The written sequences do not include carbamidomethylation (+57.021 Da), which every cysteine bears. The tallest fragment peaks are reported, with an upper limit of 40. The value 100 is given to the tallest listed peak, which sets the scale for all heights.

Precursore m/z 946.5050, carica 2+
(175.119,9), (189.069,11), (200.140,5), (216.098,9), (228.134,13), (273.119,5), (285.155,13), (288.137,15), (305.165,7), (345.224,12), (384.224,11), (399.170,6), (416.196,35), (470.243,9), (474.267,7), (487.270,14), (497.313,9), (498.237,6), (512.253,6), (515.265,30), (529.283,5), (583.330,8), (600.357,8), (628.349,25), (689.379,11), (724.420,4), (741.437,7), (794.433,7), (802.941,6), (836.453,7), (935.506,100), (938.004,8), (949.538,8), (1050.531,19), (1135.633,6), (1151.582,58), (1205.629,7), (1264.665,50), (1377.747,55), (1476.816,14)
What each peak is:
  935.506 y8
  1151.582 y10
  1377.747 y12
  1264.665 y11
  416.196 b4
  515.265 b5
  628.349 b6
  1050.531 y9
  288.137 b3
  1476.816 y13
  487.270 a5
  285.155 GVQ internal
  228.134 VQ internal
  345.224 y3
  689.379 y12^2+
  384.224 GVQV internal
  189.069 b2
  175.119 y1
  600.357 a6
  794.433 y14-NH3^2+
  474.267 y4
  741.437 b7
  498.237 b5-NH3
  399.170 b4-NH3
  802.941 y14^2+
  200.140 VQ-CO internal
Peptide call: MGVQVLITDPNHLEGIR
How sure: 99%
Other contenders: none
Mods: none; Formula: C82H138N24O25S; Calculated mass: 1890.9986 Da; Intensity explained: 85%; Protein: T-complex protein 1 subunit alpha (PSYICH_LOCUS13950, A0A9P0D6S4); Position in protein: 251-267; Measured neutral mass: 1890.995 Da

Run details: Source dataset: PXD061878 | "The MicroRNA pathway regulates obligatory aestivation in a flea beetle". Material from Psylliodes chrysocephalus was analysed. The sample: material: whole body, adult females (pool of 4). Digestion enzyme: trypsin. MS instrument: Q Exactive | fragmentation: HCD.